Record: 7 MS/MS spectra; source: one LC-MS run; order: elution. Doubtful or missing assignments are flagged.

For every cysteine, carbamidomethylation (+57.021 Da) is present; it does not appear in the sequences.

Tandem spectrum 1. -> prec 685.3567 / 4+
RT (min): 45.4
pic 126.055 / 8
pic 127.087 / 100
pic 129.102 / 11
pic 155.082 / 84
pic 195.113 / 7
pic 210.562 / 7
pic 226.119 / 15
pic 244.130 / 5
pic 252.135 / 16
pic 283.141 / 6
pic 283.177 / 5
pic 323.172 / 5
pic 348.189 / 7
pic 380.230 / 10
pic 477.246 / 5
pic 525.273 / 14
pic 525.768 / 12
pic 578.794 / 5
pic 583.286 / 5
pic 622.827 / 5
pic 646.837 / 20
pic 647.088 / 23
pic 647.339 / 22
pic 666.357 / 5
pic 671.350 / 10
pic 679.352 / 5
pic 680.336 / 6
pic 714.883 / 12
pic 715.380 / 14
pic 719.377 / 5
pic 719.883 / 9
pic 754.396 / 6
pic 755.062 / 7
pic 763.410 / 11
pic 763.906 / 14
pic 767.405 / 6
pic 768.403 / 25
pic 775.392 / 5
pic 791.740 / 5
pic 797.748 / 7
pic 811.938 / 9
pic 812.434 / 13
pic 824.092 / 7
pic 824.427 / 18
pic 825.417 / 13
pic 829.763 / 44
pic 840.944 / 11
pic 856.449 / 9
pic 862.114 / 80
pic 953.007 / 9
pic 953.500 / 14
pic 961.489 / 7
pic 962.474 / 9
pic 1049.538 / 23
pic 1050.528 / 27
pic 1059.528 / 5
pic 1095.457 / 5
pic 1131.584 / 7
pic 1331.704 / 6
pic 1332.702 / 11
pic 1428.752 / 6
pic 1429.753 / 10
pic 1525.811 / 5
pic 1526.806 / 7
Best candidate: GPPPQGGNKPQGPPPPGKPQGPPPQ(+0.98)GGSK - moderate, 65% or GPPPQGGNKPQGPPPPGKPQ(+0.98)GPPPQGGSK - very weak, 20% or GPPPQGGNKPQ(+0.98)GPPPPGKPQGPPPQGGSK - very weak, 5%
Neutral mass: 2737.398 Da
Fragment annotation for the first candidate: 127.087 = a2; 129.102 = y1-H2O; 155.082 = b2; 195.113 = internal PP; 226.119 = internal PQ; 252.135 = b3; 283.141 = internal PQG; 283.177 = internal PGK; 323.172 = internal PPQ; 348.189 = y4; 380.230 = internal PPGK; 477.246 = b5; 525.768 = y11++; 646.837 = y27++++; 647.088 = y27++++ isotope; 647.339 = y27++++ 2nd isotope; 671.350 = y7; 715.380 = y15++; 763.906 = y16++; 768.403 = y8; 797.748 = b25+++; 812.434 = y17++; 825.417 = y9; 829.763 = y26+++; 840.944 = y18++; 862.114 = y27+++; 953.500 = y20++; 1050.528 = y11; 1131.584 = b24++; 1332.702 = y14; 1429.753 = y15; 1526.806 = y16

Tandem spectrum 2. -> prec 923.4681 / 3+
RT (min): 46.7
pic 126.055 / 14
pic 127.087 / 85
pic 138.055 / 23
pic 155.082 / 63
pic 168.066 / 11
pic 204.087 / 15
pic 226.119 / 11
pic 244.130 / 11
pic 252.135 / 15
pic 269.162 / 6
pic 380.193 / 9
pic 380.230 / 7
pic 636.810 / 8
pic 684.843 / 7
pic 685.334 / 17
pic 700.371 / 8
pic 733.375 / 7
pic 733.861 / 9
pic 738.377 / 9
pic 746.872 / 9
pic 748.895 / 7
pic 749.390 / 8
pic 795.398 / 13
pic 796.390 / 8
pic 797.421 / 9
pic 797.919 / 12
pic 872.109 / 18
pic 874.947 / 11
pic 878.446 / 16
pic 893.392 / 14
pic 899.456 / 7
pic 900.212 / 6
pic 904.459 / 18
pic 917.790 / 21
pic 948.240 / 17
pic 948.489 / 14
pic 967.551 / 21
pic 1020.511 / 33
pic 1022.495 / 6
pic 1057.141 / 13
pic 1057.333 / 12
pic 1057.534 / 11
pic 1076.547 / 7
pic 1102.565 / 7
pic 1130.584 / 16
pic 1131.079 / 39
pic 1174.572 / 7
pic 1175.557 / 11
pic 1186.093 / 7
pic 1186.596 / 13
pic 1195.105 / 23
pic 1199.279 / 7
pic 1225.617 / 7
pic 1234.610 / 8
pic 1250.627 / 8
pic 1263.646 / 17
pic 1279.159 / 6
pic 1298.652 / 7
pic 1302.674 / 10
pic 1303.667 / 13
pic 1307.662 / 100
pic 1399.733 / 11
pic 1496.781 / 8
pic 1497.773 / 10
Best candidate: GPPQQGGN(+0.98)RPQGPPPPGKPQGPPPQGDK - weak, 50% or GPPQQGGNRPQ(+0.98)GPPPPGKPQGPPPQGDK - very weak, 35%
Neutral mass: 2767.382 Da
Fragment annotation for the first candidate: 127.087 = a2; 155.082 = b2; 226.119 = internal PQ; 244.130 = y2-H2O; 252.135 = b3; 380.193 = b4; 380.230 = internal PPGK; 636.810 = b13++; 685.334 = b14++; 700.371 = y14++; 733.861 = b15++; 738.377 = y7; 748.895 = y15++; 749.390 = y15++ isotope; 795.398 = y8; 797.421 = y16++; 797.919 = y16++ isotope; 872.109 = y26+++; 874.947 = b18++; 904.459 = y27+++; 917.790 = precursor-NH3+++; 1020.511 = y10; 1102.565 = y22++; 1131.079 = y23++; 1175.557 = b12; 1186.093 = y24-H2O++; 1186.596 = y24-NH3++; 1195.105 = y24++; 1225.617 = b25++; 1250.627 = y25-NH3++; 1298.652 = y26-H2O++; 1302.674 = y13; 1303.667 = y13 isotope; 1307.662 = y26++; 1399.733 = y14; 1496.781 = y15; 1497.773 = y15 isotope

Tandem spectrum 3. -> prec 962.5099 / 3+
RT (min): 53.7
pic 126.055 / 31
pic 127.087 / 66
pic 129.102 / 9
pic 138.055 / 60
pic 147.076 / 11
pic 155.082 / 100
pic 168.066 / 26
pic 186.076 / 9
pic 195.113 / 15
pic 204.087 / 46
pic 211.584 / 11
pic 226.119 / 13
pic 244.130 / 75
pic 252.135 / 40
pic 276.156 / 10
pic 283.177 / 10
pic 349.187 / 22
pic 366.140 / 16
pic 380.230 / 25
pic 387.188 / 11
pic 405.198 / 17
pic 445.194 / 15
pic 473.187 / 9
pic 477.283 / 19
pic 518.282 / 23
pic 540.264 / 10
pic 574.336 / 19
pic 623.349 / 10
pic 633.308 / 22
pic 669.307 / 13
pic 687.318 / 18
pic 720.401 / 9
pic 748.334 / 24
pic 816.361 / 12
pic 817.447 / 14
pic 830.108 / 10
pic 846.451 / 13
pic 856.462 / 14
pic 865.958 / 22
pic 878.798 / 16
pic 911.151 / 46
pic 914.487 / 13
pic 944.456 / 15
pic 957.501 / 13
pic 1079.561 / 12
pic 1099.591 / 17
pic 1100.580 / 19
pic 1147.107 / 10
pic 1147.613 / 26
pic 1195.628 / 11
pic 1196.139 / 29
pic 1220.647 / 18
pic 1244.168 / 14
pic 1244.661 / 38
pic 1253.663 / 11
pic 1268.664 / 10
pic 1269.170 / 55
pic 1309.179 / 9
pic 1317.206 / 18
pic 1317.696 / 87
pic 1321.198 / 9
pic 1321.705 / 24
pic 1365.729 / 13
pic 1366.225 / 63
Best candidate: GPPPPGQPKN(+0.98)GGQPPPGQPKGPPPPPGQPK - moderate, 70% or GPPPPGQPKNGGQPPPGQ(+0.98)PKGPPPPPGQPK - very weak, 10% or GPPPPGQPKNGGQ(+0.98)PPPGQPKGPPPPPGQPK - very weak, 5% or GPPPPGQ(+0.98)PKNGGQPPPGQPKGPPPPPGQPK - very weak, 5%
Neutral mass: 2884.508 Da
Fragment annotation for the first candidate: 127.087 = a2; 129.102 = y1-H2O; 155.082 = b2; 252.135 = b3; 283.177 = internal PKG; 349.187 = b4; 380.230 = internal PKGP; 477.283 = internal PKGPP; 574.336 = internal PKGPPP; 623.349 = y6; 720.401 = y7; 817.447 = y8; 856.462 = b9; 878.798 = y27+++; 911.151 = y28+++; 1079.561 = y22++; 1220.647 = y25++; 1269.170 = y26++; 1309.179 = y27-NH3++; 1317.696 = y27++; 1366.225 = y28++

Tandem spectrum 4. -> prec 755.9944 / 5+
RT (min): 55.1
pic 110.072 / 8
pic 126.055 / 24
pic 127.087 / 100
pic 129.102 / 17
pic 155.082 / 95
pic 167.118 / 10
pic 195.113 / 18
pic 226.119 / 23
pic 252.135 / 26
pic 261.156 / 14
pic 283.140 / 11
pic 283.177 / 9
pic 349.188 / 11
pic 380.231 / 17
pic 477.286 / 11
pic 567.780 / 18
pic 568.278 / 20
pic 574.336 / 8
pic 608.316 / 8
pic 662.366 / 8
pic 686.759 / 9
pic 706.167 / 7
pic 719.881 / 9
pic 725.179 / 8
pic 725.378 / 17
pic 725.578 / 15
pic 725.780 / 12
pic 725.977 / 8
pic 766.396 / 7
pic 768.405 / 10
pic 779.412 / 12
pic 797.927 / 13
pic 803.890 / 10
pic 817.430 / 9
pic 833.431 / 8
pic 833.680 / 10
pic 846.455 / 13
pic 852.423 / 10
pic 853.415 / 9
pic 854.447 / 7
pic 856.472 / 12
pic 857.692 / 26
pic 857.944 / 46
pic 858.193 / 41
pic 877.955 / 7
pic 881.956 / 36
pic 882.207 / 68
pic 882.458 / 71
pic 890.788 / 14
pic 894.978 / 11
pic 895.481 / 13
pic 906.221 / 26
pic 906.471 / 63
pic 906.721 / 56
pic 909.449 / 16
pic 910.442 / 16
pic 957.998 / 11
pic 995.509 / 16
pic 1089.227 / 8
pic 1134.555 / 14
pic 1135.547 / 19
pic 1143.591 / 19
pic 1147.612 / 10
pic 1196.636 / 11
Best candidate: GPPPPPGKPQGPPPQGGN(+0.98)KPQGPPPPGKPQGPPPQGDNK - very weak, 25% or GPPPPPGKPQGPPPQ(+0.98)GGNKPQGPPPPGKPQGPPPQGDNK - very weak, 15% or GPPPPPGKPQ(+0.98)GPPPQGGNKPQGPPPPGKPQGPPPQGDNK - very weak, 15% or GPPPPPGKPQGPPPQGGNKPQGPPPPGKPQGPPPQGDNK with an M+1 precursor - very weak, 5% or anything else - weak, 40%
Neutral mass: 3774.936 Da
Fragment annotation for the first candidate: 127.087 = a2; 129.102 = y1-H2O; 155.082 = b2; 252.135 = b3; 261.156 = y2; 283.140 = internal PQG; 283.177 = internal PGK; 349.188 = b4; 380.231 = internal PPGK; 477.286 = internal PPPGK; 567.780 = y11++; 568.278 = y11++ isotope; 574.336 = internal PPPPGK; 725.179 = y37^5; 725.378 = y37^5 isotope; 725.578 = y37^5 2nd isotope; 725.780 = y37^5 3rd isotope; 852.423 = y8; 854.447 = y17++; 909.449 = y9; 995.509 = y20++; 1134.555 = y11

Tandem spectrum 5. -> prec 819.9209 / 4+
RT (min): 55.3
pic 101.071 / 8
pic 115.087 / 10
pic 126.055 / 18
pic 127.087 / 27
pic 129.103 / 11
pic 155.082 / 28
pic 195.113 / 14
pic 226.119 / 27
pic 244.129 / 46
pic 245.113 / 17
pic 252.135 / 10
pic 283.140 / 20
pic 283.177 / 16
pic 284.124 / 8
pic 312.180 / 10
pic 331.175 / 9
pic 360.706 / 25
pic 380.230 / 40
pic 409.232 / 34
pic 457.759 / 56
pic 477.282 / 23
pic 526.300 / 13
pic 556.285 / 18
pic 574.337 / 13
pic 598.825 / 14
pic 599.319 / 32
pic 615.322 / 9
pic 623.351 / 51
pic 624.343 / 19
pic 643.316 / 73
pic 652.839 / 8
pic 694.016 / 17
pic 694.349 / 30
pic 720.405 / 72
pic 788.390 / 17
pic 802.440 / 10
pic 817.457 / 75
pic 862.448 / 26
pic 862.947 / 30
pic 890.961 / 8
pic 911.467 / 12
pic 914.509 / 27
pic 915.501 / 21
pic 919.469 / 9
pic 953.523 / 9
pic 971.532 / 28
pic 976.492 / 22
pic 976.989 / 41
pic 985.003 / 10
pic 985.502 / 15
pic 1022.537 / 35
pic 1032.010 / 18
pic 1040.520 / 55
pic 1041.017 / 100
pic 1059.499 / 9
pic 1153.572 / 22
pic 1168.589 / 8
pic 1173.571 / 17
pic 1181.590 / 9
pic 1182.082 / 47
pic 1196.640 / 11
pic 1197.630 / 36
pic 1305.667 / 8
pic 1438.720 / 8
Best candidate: SRSPQSPPGKPQGPPPQGGNQPQ(+0.98)GPPPPPGKPQ - moderate, 80% or SRSPQSPPGKPQGPPPQGGNQ(+0.98)PQGPPPPPGKPQ - very weak, 10% or SRSPQSPPGKPQGPPPQGGN(+0.98)QPQGPPPPPGKPQ - very weak, 5%
Neutral mass: 3275.654 Da
Fragment annotation for the first candidate: 101.071 = imm Q; 127.087 = internal PG-CO; 155.082 = internal PG; 195.113 = internal PP; 226.119 = y2-H2O; 244.129 = y2; 252.135 = internal PPG; 283.140 = internal PQG; 283.177 = internal PGK; 284.124 = internal PQ(+0.98)G; 312.180 = y6++; 331.175 = b3; 360.706 = y7++; 380.230 = internal PPGK; 409.232 = y8++; 457.759 = y9++; 477.282 = internal PPGKP; 526.300 = y5; 556.285 = b5; 574.337 = internal PPPPGK; 599.319 = y12++; 615.322 = b12-H2O++; 623.351 = y6; 643.316 = b6; 652.839 = b13++; 694.016 = b21+++; 694.349 = b21+++ isotope; 720.405 = y7; 788.390 = b24+++; 817.457 = y8; 862.448 = b17++; 862.947 = b17++ isotope; 890.961 = b18++; 914.509 = y9; 919.469 = b19++; 971.532 = y10; 976.492 = b20++; 976.989 = b20++ isotope; 1022.537 = b10; 1032.010 = b21-NH3++; 1040.520 = b21++; 1041.017 = b21++ isotope; 1153.572 = b23++; 1173.571 = b24-NH3++; 1182.082 = b24++; 1197.630 = y12

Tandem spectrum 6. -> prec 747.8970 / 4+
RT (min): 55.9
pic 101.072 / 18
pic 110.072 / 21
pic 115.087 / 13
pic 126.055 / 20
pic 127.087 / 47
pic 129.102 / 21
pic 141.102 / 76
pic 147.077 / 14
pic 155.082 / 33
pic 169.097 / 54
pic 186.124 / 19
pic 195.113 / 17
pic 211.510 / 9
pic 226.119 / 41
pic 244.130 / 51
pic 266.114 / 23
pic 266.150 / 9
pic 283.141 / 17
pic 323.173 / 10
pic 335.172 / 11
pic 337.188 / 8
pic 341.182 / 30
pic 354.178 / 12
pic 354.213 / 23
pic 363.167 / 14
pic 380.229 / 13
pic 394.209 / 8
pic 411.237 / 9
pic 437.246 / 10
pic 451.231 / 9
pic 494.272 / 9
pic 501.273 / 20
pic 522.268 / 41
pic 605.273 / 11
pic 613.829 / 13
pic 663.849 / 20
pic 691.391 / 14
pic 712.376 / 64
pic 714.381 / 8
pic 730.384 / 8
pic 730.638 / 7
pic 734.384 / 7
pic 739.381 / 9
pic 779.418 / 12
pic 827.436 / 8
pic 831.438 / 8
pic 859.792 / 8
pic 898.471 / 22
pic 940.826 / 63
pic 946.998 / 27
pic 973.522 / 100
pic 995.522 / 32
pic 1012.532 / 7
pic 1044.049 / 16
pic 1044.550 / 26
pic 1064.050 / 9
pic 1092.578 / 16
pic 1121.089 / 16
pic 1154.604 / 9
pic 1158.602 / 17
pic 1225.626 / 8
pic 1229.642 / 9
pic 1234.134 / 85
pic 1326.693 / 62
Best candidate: APPAGKPQ(+0.98)GPPPPPQGGRPPRPAQGQQPPQ - strong, 90%
Neutral mass: 2987.559 Da
Order not shown by the fragments: A1-P2, P7-Q8, P14-Q27
Fragment annotation: 101.072 = imm Q; 127.087 = internal GP-CO; 141.102 = a2; 147.077 = y1; 155.082 = internal GP; 169.097 = b2; 186.124 = internal GK; 195.113 = internal PP; 226.119 = y2-H2O; 244.130 = y2; 266.150 = b3; 283.141 = internal PQG; 323.173 = y3-H2O; 337.188 = b4; 341.182 = y3; 354.178 = internal QQP; 354.213 = internal PAGK; 394.209 = b5; 451.231 = y4-H2O; 730.384 = b8-H2O; 898.471 = y17++; 940.826 = y28+++; 946.998 = y18++; 995.522 = y19++; 1044.049 = y20++; 1044.550 = y20++ isotope; 1092.578 = y21++; 1121.089 = y22++; 1225.626 = y24-NH3++; 1234.134 = y24++; 1326.693 = y26++

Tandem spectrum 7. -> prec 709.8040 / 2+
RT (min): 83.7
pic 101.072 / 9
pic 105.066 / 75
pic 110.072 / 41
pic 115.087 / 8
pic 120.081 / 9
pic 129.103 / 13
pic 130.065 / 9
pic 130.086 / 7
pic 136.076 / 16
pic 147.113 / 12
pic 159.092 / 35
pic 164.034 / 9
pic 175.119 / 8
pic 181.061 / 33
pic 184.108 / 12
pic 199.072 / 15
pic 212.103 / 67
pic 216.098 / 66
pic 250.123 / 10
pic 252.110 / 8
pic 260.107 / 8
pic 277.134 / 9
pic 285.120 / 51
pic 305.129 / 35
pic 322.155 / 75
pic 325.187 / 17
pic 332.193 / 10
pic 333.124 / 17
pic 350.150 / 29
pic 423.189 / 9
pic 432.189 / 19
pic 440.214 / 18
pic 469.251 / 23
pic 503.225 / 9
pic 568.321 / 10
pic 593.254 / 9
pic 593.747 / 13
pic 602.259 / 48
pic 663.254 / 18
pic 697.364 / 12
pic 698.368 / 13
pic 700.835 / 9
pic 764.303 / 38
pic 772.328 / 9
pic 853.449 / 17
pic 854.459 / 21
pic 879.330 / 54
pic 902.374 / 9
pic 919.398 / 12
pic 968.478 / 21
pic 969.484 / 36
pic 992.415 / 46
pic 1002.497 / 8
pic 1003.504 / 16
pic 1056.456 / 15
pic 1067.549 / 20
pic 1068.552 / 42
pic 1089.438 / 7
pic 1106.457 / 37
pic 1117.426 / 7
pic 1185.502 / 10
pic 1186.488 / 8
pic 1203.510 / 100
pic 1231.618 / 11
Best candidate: SQPNLDTCAFHE - very strong, 99%
Neutral mass: 1417.593 Da
Order not shown by the fragments: S1-Q2, H11-E12
Fragment annotation: 101.072 = imm Q; 110.072 = imm H; 120.081 = imm F; 184.108 = internal PN-CO; 199.072 = b2-NH3; 212.103 = internal PN; 216.098 = b2; 285.120 = y2; 325.187 = internal PNL; 333.124 = internal TCA; 432.189 = y3; 440.214 = internal PNLD; 503.225 = y4; 593.254 = y10-H2O++; 593.747 = y10-NH3++; 602.259 = y10++; 663.254 = y5; 764.303 = y6; 879.330 = y7; 992.415 = y8; 1089.438 = y9-NH3; 1106.457 = y9; 1185.502 = y10-H2O; 1186.488 = y10-NH3; 1203.510 = y10

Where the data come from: Species of origin: Homo sapiens. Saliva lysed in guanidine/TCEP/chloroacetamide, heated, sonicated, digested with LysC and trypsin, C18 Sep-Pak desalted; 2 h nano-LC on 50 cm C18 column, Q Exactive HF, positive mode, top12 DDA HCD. Sample conditions: material: stimulated saliva; extract: LysC and trypsin digest; method: nano-LC C18 reversed phase, Q Exactive HF, top12 DDA HCD. Fragmented by HCD.